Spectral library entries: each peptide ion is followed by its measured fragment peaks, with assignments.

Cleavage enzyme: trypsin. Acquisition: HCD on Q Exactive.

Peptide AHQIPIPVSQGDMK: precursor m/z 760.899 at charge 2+
110.072 154 imm H
116.071 24
129.066 27
129.102 171 y1-18
130.086 59 y1-17
136.076 83
136.087 60
145.097 40
147.113 83 y1
166.061 85
169.133 40 internal PV-28
173.092 44
175.119 86
181.108 98 a2
183.149 48 internal IP-28
191.093 31 b2-18
192.077 155
197.128 77 internal PV
200.103 33
209.103 905 b2
211.144 40 internal IP
214.155 52 internal QI-28
215.139 47
216.098 34 internal SQ
237.134 57
239.114 31
240.097 27
242.150 33 internal QI
243.133 35
266.125 44 internal HQ
274.121 52
274.187 29
278.153 79 y2
284.160 25 internal PVS
294.120 41
302.124 33
319.151 100 b3-18
320.136 72 b3-17
337.162 999 b3
379.209 29 internal HQI
388.146 26 internal SQGD
407.203 56
414.220 44
422.251 58 a4
450.202 52 y4
450.246 160 b4
501.314 27
578.260 29 y5
584.267 96 internal PVSQGD
615.357 81
665.292 151 y6
730.385 48
744.387 44
764.366 49 y7
782.377 36
794.404 28
827.436 220
843.399 30 y8-18
861.413 358 y8
895.411 35
913.419 32
1071.550 341 y10
1184.633 50 y11
1295.669 34 y12-17
How sure: firm

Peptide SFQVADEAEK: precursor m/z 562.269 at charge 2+
84.045 258 imm E-18
84.081 280 imm K-17
86.097 416
87.056 117
88.040 104 imm D
91.969 42
101.071 511 imm Q
102.055 96 imm E
110.071 152
120.081 330 imm F
129.066 68
129.102 385 y1-18
130.086 180 y1-17
136.076 261
141.066 38
147.113 314 y1
155.081 38
157.133 56
159.076 40 internal AD-28
159.113 39
162.091 62
169.061 40
171.112 47 internal VA
173.056 41
173.092 64 internal EA-28
175.119 110
182.129 45
183.113 116
186.087 125
187.071 66 internal AD
187.144 58
189.087 40
200.139 86 internal QV-28
201.087 84 internal EA
201.123 47
202.082 40
207.113 999 a2
215.139 38
217.082 48 internal DE-28
228.134 46 internal QV
235.107 190 b2
245.076 65 internal DE
246.181 97
249.159 56
258.144 77 y2-18
272.172 116
276.134 53 internal FQ
276.155 57 y2
285.134 158
316.113 88 internal ADE
347.192 103 y3
363.166 91 b3
368.172 38
386.181 62
387.151 46 internal ADEA
436.211 189 y8-18^2+
458.224 44 y4-18
476.235 101 y4
591.261 94 y5
662.298 231 y6
761.367 173 y7
792.422 38
872.402 93 y8-17
889.427 54 y8
How sure: firm

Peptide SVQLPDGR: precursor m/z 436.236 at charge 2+
70.029 11
70.066 125 imm P
72.081 260 imm V
84.045 110 imm Q-17
84.081 75
86.097 431 imm L/I
87.056 78
88.040 13 imm D
91.969 55
99.092 12
101.071 374 imm Q
101.074 17
102.055 34
104.053 11
110.072 54
112.087 13 imm R-17
114.092 64
115.087 16
120.081 201
129.066 15
129.102 84
130.086 16
136.076 139
143.118 31
147.113 69
159.113 999 a2
172.108 13
175.119 63 y1
183.113 11
187.108 264 b2
191.118 52
193.097 62
196.144 48
197.128 95
199.180 16
200.139 31 internal VQ-28
202.107 36
204.134 35
213.086 14 internal PD
214.155 110 internal QL-28
215.114 17 y2-17
219.149 37
222.614 217 y4^2+
224.139 39
225.123 15
228.134 37 internal VQ
231.112 11
232.140 545 y2
242.150 47 internal QL
251.102 12
291.166 16
315.166 150 b3
330.141 11 y3-17
334.179 128 y6-18^2+
340.745 16
347.167 49 y3
385.738 12
427.193 42 y4-17
428.251 11 b4
444.220 342 y4
461.244 12
557.303 112 y5
668.337 37 y6-17
685.365 58 y6
How sure: firm